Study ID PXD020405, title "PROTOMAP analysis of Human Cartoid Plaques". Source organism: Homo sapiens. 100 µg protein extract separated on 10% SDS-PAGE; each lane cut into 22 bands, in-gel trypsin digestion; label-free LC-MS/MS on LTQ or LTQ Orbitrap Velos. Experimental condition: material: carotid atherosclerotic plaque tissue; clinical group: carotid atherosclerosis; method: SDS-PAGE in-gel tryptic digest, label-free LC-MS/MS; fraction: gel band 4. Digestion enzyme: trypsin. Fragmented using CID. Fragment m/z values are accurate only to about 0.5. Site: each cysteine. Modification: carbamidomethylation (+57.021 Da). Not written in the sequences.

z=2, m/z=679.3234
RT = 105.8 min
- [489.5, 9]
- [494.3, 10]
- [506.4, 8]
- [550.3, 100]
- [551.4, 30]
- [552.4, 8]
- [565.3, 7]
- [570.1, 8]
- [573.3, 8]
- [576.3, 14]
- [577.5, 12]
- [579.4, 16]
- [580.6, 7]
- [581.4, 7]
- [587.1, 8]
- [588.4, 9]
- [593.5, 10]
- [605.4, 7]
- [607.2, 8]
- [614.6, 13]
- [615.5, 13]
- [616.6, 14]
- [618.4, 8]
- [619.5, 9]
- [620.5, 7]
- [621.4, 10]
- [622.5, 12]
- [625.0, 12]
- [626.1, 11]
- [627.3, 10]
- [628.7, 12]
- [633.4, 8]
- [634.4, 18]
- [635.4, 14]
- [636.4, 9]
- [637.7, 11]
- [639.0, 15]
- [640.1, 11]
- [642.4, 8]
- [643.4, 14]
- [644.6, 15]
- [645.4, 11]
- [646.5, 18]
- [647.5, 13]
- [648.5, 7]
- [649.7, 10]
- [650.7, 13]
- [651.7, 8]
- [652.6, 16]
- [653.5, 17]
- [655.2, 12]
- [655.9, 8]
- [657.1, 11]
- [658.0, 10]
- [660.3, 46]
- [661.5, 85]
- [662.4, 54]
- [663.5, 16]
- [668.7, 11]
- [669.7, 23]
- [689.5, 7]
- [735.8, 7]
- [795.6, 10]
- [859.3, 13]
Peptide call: LSSM(ox)AM(diox)ISGLSGR 35%
Neutral mass: 1356.632 Da
Annotated peaks: 489.5 is y5; 506.4 is b5; 576.3 is y6; 689.5 is y7